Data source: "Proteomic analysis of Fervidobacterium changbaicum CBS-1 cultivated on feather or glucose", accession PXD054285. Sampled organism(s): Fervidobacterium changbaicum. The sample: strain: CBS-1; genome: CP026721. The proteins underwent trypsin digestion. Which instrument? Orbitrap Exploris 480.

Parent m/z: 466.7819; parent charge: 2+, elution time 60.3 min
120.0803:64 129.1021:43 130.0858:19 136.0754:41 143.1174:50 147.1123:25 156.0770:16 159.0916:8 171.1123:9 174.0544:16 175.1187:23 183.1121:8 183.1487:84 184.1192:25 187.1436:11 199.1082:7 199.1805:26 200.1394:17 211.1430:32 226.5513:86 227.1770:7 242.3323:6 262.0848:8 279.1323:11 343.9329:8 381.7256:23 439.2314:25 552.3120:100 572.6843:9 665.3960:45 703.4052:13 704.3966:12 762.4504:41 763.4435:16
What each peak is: 175.1187 is y1; 439.2314 is y3; 552.3120 is y4; 665.3960 is y5; 762.4504 is y6; 381.7256 is y6^2; 171.1123 is b2; 143.1174 is a2; 136.0754 is imm(Y)
Suggested sequence: GLPIIYTR - 0.98
Mods: none | Calculated monoisotopic mass: 931.5491 Da | Intensity explained: 38% | From protein: Cysteine hydrolase (CBS1_01440, A0ABX5QQA4)